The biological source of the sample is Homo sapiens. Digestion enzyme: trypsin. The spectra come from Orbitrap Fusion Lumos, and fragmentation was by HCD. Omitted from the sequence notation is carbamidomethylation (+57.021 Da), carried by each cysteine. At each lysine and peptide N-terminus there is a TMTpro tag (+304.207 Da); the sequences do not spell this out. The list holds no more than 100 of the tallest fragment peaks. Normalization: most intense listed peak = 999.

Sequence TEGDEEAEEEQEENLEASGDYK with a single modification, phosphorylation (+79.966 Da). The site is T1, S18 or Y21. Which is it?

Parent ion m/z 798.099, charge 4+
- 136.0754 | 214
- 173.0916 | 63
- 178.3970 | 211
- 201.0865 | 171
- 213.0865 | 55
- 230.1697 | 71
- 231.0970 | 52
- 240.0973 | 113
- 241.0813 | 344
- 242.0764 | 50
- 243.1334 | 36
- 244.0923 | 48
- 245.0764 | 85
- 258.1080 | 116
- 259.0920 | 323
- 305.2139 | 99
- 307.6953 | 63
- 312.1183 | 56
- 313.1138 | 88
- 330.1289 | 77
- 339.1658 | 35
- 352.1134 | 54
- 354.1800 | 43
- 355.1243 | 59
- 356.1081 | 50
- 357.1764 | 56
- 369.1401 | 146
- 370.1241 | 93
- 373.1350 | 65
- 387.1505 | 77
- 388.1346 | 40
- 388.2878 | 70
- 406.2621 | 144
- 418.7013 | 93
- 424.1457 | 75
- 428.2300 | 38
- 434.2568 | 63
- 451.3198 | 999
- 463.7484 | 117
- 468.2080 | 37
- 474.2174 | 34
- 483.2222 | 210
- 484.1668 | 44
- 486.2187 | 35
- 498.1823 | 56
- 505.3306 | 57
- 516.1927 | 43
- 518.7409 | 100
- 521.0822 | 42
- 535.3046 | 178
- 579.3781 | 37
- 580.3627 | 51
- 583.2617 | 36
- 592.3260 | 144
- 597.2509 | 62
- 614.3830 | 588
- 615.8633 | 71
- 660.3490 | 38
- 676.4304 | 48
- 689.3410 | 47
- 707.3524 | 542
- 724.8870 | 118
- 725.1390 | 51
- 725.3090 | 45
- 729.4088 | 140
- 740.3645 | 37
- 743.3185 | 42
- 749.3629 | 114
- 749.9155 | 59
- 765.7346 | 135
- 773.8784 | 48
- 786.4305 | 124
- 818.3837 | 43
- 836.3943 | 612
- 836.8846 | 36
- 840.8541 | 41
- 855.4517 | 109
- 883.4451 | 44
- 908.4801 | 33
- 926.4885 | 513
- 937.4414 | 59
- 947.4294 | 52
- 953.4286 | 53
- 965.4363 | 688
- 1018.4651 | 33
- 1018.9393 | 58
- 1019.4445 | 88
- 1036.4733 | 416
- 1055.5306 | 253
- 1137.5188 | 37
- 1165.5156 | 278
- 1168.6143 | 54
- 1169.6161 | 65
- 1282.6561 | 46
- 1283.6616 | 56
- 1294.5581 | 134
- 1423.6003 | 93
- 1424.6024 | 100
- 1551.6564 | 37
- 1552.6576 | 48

Evidence: y(2) at 614.3830, y(3) at 729.4088 and y(4) at 786.4305. Fits S18. Does not fit Y21. S18 accounts for b(4) at 707.3524, b(5) at 836.3943 and b(6) at 965.4363, which T1 cannot do. The modified site is S18, giving TEGDEEAEEEQEENLEAS(+79.97)GDYK.

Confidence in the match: very strong
Assigned peaks: {"imm Y": 136.08, "int. EA-CO": 173.09, "int. EA": 201.09, "int. EE-CO": 231.10, "int. EQ-H2O": 240.10, "int. EE-H2O": 241.08, "int. LE": 243.13, "int. EN": 244.09, "int. DE": 245.08, "int. EQ": 258.11, "int. EE": 259.09, "whole tag": 305.21, "y(2)++": 307.70, "int. EEA-H2O": 312.12, "int. EEA": 330.13, "int. ENL-H2O": 339.17, "int. EEN-H2O": 355.12, "int. ENL": 357.18, "int. EEQ-H2O": 369.14, "int. EEE-H2O": 370.12, "int. EEN": 373.14, "int. EEQ": 387.15, "int. EEE": 388.13, "b(1)": 406.26, "y(5)-H3PO4++": 428.23, "y(1)": 451.32, "y(6)-H3PO4++": 463.75, "y(5)-H2O++": 468.21, "int. EENL": 486.22, "int. EEEQ": 516.19, "b(2)": 535.30, "b(3)": 592.33, "y(2)": 614.38, "b(4)-H2O": 689.34, "b(4)": 707.35, "y(3)": 729.41, "y(4)": 786.43, "b(5)-H2O": 818.38, "b(5)": 836.39, "y(5)-H3PO4": 855.45, "y(6)-H3PO4": 926.49, "a(6)": 937.44, "b(6)-H2O": 947.43, "y(5)": 953.43, "b(6)": 965.44, "b(7)-H2O": 1018.47, "b(7)": 1036.47, "y(7)-H3PO4": 1055.53, "a(8)": 1137.52, "b(8)": 1165.52, "y(8)-H3PO4": 1168.61, "y(8)-H3PO4 isotope": 1169.62, "y(9)-H3PO4": 1282.66, "y(9)-H3PO4 isotope": 1283.66, "b(9)": 1294.56, "b(10)": 1423.60, "b(10) isotope": 1424.60, "b(11)": 1551.66, "b(11) isotope": 1552.66}